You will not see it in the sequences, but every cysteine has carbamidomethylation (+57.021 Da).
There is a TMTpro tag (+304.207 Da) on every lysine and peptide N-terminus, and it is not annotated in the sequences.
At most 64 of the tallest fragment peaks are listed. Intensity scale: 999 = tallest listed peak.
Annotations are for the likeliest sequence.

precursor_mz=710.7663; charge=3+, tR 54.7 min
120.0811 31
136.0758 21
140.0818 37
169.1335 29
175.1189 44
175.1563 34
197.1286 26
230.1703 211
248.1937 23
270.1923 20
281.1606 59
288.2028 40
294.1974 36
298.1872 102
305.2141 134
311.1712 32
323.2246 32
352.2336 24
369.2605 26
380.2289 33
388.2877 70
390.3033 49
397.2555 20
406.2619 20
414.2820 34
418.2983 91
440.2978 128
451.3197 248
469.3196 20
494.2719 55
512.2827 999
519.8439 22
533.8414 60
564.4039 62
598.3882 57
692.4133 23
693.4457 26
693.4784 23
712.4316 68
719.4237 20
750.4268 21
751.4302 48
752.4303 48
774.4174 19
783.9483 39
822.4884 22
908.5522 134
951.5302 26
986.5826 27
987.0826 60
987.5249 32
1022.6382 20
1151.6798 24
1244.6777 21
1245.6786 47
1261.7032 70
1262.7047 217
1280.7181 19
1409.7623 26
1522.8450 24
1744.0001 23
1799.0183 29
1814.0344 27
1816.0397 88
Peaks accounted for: 305.2141 whole tag; 390.3033 a1+; 418.2983 b1+; 451.3197 y1+; 469.3196 b3++; 533.8414 b4++; 564.4039 y2+; 693.4457 y3+; 719.4237 b7++; 783.9483 b8++; 822.4884 y4+; 951.5302 y5+
Suggested sequence: IKSEIEEELK (high)
Modified residues: only the fixed ones; Formula: C77[13C]21H167N15[15N]6O29; Theoretical neutral mass: 2129.2765 Da; Share of listed intensity explained: 19%; Bond coverage: 8 of 9; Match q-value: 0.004; Precursor neutral mass: 2129.277 Da

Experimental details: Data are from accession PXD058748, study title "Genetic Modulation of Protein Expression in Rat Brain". Sample from Rattus norvegicus. Recorded for this sample: material: whole brain. Proteolytic enzyme: trypsin. Instrument: Orbitrap Fusion (fragmentation by HCD).